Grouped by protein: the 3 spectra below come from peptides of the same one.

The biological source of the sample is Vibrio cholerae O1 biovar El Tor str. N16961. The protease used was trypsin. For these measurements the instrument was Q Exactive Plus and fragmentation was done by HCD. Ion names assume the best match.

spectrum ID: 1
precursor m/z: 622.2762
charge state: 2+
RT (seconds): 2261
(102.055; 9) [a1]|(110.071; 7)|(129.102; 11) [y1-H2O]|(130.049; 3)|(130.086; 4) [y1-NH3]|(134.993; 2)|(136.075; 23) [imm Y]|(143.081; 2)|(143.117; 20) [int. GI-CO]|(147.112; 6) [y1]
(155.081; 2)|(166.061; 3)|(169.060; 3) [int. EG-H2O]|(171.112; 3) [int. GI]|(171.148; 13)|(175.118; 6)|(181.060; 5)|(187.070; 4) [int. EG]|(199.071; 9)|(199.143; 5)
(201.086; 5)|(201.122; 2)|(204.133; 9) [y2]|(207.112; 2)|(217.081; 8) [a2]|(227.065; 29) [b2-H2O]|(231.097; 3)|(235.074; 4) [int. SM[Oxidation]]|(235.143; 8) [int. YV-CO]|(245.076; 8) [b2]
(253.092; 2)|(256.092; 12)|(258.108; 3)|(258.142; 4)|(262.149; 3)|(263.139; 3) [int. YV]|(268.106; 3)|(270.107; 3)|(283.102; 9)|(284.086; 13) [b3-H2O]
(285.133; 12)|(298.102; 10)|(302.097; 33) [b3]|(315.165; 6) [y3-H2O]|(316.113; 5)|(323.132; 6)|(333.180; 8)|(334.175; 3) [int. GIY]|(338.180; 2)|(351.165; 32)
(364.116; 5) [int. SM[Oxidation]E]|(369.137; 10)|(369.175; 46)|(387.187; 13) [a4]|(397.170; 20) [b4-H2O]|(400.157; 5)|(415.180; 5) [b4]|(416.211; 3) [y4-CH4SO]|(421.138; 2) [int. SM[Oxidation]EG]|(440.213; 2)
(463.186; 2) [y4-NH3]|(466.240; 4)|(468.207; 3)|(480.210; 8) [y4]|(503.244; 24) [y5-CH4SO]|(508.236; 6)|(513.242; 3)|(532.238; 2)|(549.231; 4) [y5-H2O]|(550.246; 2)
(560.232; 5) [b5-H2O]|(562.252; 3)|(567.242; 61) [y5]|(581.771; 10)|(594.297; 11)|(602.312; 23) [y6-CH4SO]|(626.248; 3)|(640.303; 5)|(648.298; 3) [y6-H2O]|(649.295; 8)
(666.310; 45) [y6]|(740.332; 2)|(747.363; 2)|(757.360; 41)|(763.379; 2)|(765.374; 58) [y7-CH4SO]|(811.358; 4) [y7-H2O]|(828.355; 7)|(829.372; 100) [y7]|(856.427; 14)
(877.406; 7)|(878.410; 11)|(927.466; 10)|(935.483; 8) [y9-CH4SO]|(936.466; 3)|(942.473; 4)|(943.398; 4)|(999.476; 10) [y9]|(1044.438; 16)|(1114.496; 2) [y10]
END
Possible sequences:
1) EDGIYVSM[Oxidation]EGK [99%]

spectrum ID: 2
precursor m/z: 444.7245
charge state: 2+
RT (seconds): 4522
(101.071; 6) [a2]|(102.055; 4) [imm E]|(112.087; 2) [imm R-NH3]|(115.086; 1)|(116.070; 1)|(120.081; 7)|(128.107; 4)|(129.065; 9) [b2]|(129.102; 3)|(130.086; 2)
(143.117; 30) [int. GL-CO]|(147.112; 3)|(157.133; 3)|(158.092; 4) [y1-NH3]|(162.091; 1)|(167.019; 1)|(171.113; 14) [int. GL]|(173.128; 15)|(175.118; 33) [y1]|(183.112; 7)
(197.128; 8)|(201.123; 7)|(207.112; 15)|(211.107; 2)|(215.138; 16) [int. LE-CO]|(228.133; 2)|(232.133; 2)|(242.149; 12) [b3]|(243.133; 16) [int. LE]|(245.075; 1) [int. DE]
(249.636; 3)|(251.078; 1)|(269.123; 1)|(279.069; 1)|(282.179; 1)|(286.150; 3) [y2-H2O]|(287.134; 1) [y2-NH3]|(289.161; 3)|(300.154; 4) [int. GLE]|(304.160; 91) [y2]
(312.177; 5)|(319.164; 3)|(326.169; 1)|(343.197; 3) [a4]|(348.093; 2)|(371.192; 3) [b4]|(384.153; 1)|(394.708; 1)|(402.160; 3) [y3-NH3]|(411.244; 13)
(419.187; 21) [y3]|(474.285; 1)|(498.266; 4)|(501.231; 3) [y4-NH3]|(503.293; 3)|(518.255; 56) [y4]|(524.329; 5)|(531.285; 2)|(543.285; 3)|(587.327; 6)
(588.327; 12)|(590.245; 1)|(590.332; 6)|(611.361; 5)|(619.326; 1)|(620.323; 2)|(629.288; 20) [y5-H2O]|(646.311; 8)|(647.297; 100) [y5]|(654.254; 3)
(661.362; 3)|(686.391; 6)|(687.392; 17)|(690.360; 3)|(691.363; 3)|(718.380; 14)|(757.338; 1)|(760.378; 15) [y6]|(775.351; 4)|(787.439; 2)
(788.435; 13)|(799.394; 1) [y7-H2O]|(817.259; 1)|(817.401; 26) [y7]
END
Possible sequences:
1) AGLEVDER [99%]

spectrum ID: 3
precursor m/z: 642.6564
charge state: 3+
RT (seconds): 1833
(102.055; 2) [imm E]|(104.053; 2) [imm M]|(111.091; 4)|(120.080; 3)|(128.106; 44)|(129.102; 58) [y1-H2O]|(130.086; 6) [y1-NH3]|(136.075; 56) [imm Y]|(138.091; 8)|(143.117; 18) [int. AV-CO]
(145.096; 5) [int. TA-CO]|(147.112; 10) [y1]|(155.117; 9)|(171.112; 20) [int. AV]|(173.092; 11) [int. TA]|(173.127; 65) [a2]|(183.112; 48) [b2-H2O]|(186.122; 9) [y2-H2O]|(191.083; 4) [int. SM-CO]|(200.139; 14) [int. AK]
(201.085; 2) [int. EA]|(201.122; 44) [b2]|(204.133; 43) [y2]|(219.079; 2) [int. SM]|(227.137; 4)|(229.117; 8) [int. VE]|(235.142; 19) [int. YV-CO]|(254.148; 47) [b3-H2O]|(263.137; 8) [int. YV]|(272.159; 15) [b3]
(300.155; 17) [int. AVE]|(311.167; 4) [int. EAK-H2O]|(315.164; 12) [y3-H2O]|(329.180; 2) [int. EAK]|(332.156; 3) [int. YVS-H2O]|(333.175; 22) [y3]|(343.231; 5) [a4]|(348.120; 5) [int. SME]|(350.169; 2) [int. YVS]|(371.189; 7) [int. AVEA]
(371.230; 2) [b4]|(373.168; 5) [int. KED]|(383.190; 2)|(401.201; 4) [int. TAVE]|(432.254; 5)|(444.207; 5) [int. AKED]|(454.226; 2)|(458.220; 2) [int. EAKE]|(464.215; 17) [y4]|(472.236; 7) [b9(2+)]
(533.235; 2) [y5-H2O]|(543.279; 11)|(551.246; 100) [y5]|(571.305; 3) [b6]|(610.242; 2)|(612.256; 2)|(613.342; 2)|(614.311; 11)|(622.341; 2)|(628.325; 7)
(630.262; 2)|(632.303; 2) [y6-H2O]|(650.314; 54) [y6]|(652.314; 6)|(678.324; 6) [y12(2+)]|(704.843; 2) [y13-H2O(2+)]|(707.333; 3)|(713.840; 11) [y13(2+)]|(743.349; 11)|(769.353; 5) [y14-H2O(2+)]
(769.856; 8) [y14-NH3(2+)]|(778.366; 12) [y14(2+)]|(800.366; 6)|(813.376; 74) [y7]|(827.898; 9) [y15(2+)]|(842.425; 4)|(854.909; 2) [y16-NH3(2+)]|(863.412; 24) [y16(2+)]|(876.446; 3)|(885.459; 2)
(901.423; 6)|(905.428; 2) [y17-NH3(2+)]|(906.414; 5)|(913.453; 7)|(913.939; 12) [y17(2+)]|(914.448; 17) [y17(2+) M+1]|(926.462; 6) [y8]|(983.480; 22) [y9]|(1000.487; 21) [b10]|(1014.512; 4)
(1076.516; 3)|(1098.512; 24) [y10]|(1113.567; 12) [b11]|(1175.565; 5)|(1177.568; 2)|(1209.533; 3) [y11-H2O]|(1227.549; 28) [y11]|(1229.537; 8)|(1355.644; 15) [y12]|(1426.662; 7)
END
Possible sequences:
1) VTAVEAKEDGIYVSMEGK [99%]

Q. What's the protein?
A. Dihydrolipoyl dehydrogenase (lpd, Q9KPF6).

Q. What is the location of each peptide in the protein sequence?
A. VTAVEAKEDGIYVSMEGK (238-255), EDGIYVSMEGK (245-255), AGLEVDER (285-292).

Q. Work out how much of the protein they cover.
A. 26 of 475 amino acid residues (5%).